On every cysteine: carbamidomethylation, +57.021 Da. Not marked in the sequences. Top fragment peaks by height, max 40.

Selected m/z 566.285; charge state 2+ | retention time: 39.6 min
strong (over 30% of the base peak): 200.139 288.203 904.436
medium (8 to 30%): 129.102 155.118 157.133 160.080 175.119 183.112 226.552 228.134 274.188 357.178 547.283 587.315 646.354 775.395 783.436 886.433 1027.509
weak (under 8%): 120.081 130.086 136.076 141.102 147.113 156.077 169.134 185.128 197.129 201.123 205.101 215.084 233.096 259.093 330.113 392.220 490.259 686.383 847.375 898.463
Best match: NIEEVGSDIR - confident
Chemical formula: C46H78N14O19 | Cleavages seen: 7 of 9 | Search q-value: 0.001 | From protein: TldD/PmbA family protein (CBS1_07070, A0ABX5QSS2) | Order not fixed by the main ion series: N1-I2, S7-D8
Ions assigned:
* 175.12 = y1
* 200.14 = a2
* 228.13 = b2
* 259.09 = EE internal
* 288.20 = y2
* 357.18 = b3
* 490.26 = y4
* 547.28 = y5
* 646.35 = y6
* 775.40 = y7
* 886.43 = y8-H2O
* 904.44 = y8

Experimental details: Material from Fervidobacterium changbaicum was analysed. Experimental condition: strain: CBS-1; genome: CP026721. The proteins had been digested by trypsin. Run on Orbitrap Exploris 480.